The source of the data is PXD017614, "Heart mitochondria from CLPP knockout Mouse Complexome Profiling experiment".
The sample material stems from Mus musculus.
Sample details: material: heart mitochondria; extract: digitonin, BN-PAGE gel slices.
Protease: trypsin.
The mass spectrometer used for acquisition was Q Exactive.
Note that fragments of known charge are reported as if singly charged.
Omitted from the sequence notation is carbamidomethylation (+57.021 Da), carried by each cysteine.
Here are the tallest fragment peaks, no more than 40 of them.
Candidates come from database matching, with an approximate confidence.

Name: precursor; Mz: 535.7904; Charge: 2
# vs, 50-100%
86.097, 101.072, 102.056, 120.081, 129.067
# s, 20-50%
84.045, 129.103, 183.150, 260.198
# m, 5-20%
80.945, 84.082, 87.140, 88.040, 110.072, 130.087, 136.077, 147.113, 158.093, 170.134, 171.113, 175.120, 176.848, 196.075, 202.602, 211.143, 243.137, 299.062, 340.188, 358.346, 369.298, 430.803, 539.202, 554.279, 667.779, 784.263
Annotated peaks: 86.10: imm. L/I, 101.07: a1, 120.08: imm. F, 84.05: imm. Q-NH3, 260.20: y2, 129.10: y1-H2O, 130.09: y1-NH3, 158.09: a2, 147.11: y1, 84.08: imm. K-NH3, 136.08: imm. Y
Best candidate: QGNFSLYLK picked at isotope +1, probability 35%
Observed mass: 1069.566 Da (M+1 peak)